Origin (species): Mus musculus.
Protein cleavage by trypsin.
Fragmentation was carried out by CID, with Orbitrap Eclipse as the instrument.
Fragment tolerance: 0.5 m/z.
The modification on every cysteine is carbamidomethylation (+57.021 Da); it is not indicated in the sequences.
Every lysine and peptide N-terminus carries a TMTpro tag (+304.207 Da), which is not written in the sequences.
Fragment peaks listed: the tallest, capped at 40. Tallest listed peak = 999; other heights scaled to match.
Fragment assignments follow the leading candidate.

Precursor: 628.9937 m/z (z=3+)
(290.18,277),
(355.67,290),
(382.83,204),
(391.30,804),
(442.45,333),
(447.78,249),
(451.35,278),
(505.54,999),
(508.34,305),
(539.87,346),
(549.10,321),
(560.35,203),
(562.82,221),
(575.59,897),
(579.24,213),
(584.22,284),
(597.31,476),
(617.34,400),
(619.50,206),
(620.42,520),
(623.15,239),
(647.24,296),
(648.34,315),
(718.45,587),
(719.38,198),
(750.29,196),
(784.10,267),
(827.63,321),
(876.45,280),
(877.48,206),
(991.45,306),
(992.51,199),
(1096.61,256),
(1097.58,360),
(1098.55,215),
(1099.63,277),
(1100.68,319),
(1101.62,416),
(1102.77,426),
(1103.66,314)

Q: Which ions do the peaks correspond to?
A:
560.35  y5+
647.24  y6+
718.45  y7+
876.45  y9+
991.45  y10+
579.24  b2+
290.18  b2++
355.67  b3++
391.30  b4++
447.78  b5++
505.54  b6++
1096.61  b7+
549.10  b7++
584.22  b8++
784.10  b12++
827.63  b13++
539.87  b7-H2O++
623.15  precursor-H2O+++
719.38  y7+ M+1
992.51  y10+ M+1

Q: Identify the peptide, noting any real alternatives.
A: HHMALDSAASQLSGR
Confidence: 99%

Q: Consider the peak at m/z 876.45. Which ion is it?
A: The m/z 876.45 peak is y9+, meaning the last 9 residues (SAASQLSGR), charge 1+.